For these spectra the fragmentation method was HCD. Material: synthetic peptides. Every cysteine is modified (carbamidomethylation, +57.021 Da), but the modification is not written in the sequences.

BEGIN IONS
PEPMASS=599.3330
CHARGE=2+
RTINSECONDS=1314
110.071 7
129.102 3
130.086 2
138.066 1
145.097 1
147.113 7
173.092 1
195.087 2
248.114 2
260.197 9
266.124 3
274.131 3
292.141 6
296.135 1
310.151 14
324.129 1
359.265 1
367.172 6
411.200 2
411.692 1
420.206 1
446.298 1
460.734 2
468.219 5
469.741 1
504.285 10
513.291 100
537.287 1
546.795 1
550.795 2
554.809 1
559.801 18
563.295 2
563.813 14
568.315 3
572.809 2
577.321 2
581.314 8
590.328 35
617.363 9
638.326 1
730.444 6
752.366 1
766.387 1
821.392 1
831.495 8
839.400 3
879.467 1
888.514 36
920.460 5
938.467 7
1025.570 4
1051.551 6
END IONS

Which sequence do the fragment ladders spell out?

At charge 2+, a precursor m/z of 599.3330 gives a neutral mass of 1196.651 Da.

The y ions, taken from the C-terminus, build up from water plus a proton (19.018):
y1 147.113: +128.095 = K
y2 260.197: +113.084 = L/I
y3 359.265: +99.068 = V
y4 446.298: +87.033 = S
y6 617.363: +171.065 = perhaps G + N (order unknown)
y7 730.444: +113.081 = L/I
y8 831.495: +101.051 = T
y9 888.514: +57.019 = G
y10 1025.570: +137.056 = H
From the last y ion to the intact peptide (MH+): 172.09 = perhaps A + T (order unknown)

b series, read from the N-terminus, beginning at a proton (1.007):
b2 173.092: +172.085 = perhaps A + T (order unknown)
b3 310.151: +137.059 = H
b4 367.172: +57.021 = G
b5 468.219: +101.047 = T
b7 638.326: +170.107 = perhaps A + V, or G + L/I (order unknown)
b8 752.366: +114.040 = N
b9 839.400: +87.034 = S
b10 938.467: +99.067 = V
b11 1051.551: +113.084 = L/I
Final b -> MH+ less water: 128.10 = K

Given the precursor mass, the b ion at 638.326 and the y ion at 617.363 break bonds that are 57.02 apart: G

Putting the steps together: {172.085}HGTLGNSVLK. This is not a full sequence. Mass does not tell L from I, so L stands for either.

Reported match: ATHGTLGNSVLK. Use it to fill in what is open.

The gap of 172.085 is AT, calculated 172.085.
Total: 1196.651 Da calculated, 1196.651 Da from the precursor.

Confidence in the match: 99%
What each peak is: immonium H 110.071; y1-H2O 129.102; y1-NH3 130.086; a2 145.097; y1 147.113; b2 173.092; int(HG) 195.087; y2 260.197; b3-H2O 292.141; int(THG) 296.135; b3 310.151; y3 359.265; b4 367.172; b9-H2O²⁺ 411.200; b9-NH3²⁺ 411.692; b9²⁺ 420.206; y4 446.298; b10-H2O²⁺ 460.734; b5 468.219; b10²⁺ 469.741; y10-H2O²⁺ 504.285; y10²⁺ 513.291; y11-H2O²⁺ 554.809; b6-H2O 563.295; y11²⁺ 563.813; parent-H2O²⁺ 590.328; y6 617.363; b7 638.326; y7 730.444; b8 752.366; b9-H2O 821.392; y8 831.495; b9 839.400; y9 888.514; b10-H2O 920.460; b10 938.467; y10 1025.570; b11 1051.551